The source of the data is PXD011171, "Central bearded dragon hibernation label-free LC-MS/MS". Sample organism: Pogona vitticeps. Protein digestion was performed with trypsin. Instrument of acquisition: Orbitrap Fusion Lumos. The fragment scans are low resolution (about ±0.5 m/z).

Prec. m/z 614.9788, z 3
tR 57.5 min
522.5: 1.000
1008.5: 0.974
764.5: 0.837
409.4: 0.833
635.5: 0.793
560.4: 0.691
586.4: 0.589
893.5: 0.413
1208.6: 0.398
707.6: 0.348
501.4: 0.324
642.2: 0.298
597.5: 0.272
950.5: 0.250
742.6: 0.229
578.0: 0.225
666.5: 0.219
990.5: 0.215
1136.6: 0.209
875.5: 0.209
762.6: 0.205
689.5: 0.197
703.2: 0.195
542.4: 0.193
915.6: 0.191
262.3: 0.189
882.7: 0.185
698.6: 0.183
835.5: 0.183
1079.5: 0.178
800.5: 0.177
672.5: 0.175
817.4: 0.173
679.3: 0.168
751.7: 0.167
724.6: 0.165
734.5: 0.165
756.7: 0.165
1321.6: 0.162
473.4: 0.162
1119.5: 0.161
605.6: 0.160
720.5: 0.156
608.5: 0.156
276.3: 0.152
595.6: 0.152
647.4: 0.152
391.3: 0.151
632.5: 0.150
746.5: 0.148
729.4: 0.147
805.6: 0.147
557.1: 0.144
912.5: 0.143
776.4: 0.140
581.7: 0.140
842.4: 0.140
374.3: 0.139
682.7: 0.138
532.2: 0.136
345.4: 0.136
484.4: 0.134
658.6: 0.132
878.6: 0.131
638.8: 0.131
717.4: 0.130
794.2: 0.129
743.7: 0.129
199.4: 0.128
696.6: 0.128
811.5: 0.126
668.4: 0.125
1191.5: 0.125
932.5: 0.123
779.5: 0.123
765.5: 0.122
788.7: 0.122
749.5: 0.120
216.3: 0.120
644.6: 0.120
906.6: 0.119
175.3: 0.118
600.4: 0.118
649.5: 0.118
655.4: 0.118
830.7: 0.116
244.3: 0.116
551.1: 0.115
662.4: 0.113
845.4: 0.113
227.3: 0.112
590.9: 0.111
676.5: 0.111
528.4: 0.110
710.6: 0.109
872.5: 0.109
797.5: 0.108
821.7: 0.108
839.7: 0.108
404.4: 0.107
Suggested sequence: SKSTGVFQDEELLFSR
Probability correct: 0.99
PTMs: none
Formula: C81H127N21O28
Precursor mass error: -0.7 ppm
Matched intensity: 44%
Cleavages seen: 13 of 15
Protein's organism: Pogona vitticeps
Stretches of unproven order: S3-T4, G5-V6
Marked peaks: 175.3: y1, 262.3: y2, 409.4: y3, 522.5: y4, 635.5: y5, 764.5: y6, 893.5: y7, 1008.5: y8, 720.5: y12++, 878.6: y15++, 586.4: y15+++, 216.3: b2, 560.4: b6, 707.6: b7, 835.5: b8, 950.5: b9, 1208.6: b11, 1321.6: b12, 391.3: y3-H2O, 746.5: y6-H2O, 542.4: b6-H2O, 689.5: b7-H2O, 765.5: y6 isotope